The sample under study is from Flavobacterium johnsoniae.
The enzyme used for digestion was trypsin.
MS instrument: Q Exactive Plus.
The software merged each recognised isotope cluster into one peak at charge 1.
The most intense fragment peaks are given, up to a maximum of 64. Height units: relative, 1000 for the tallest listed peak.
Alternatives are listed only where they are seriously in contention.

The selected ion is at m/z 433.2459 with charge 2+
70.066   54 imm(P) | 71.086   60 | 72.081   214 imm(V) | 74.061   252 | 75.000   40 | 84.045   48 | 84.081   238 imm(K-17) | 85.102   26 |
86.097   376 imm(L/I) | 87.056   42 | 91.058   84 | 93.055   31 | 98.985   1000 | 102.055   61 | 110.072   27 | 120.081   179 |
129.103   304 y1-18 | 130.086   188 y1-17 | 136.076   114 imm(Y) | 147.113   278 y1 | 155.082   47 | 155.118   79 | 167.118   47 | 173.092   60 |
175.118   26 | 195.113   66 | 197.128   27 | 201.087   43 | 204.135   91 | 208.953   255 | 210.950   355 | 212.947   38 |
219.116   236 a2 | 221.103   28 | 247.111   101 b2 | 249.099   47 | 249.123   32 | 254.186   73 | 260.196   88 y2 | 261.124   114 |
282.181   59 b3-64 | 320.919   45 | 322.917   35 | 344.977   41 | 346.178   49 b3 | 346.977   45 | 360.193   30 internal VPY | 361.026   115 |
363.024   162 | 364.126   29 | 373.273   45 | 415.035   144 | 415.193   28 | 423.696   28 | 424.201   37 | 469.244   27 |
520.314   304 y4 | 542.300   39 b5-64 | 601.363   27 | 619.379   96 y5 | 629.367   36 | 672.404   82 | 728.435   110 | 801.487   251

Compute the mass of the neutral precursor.
Subtract 1.00728 from the m/z and multiply the result by 2: 864.477 Da.

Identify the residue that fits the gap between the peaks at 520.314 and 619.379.
Observed 99.065, residue mass 99.068, matched to valine (V).

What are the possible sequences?
1. M(ox)VVPYIK - 0.95

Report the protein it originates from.
Beta-glucosidase (SAMN05444388_104196, A0A1M5MJ83), residues 169 to 175 (not unique: other genes encoding it, 1).